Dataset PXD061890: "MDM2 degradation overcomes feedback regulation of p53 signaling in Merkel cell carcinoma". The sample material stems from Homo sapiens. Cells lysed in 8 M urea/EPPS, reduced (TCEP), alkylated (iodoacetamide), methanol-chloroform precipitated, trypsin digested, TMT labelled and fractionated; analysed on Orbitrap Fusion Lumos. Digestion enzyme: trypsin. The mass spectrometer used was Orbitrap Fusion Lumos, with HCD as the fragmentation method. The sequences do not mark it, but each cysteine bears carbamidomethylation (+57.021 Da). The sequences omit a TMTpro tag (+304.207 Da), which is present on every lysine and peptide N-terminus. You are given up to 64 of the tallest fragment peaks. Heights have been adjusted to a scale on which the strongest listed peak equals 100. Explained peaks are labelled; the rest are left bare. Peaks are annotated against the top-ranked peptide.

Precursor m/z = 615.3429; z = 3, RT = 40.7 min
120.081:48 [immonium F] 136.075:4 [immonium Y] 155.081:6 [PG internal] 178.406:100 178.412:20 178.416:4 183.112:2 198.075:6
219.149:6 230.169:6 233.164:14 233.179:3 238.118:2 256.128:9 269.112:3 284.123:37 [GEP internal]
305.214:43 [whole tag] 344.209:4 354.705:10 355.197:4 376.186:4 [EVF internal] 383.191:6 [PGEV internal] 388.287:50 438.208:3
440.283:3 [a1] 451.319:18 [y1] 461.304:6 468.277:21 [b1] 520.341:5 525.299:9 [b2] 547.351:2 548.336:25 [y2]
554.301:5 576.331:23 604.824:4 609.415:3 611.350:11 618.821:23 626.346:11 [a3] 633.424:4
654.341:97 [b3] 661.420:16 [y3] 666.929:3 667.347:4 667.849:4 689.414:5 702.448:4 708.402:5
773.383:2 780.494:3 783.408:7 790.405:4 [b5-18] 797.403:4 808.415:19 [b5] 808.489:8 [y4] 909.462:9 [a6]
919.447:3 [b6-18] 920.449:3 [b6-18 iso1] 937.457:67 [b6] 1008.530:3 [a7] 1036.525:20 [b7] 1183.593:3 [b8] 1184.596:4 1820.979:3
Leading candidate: YGEPGEVFIN[Ammonia-loss]K
Confidence: likely, 75%
Other contenders: something unlisted - unlikely, 25%